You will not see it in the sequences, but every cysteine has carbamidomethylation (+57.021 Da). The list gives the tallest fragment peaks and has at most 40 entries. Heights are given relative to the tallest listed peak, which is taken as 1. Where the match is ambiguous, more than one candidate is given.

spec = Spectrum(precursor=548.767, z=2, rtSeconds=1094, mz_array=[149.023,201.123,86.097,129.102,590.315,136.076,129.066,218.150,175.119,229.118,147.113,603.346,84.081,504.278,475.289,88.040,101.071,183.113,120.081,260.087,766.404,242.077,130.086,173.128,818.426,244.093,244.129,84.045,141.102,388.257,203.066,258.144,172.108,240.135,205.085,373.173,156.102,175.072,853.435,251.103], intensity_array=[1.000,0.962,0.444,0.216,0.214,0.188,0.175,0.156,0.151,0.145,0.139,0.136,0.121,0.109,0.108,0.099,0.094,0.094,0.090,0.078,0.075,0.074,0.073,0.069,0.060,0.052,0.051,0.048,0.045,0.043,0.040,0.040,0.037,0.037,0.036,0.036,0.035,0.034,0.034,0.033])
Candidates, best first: {"AGDSYVTVER": "very strong"}
Modified residues: none | Chemical formula: C46H73N13O18 | Calculated mass: 1095.5197 Da | Share of listed intensity explained: 20% | Bond coverage: 6 of 9 | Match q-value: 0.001 | Order taken from the database: A1-G2, T7-E9
Assigned peaks:
- 84.045: immonium E-H2O
- 88.040: immonium D
- 101.071: a2
- 129.066: b2
- 136.076: immonium Y
- 175.119: y1
- 244.093: b3
- 504.278: y4
- 603.346: y5
- 766.404: y6
- 853.435: y7

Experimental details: Recorded for this sample: organism: bioreactor microbial community (Methylocystis, Pseudoxanthomonas, Meiothermus); treatment: methane with selenate as electron acceptor. Proteolysis was carried out with trypsin. Spectra were acquired by HCD fragmentation; the instrument was Q Exactive Plus.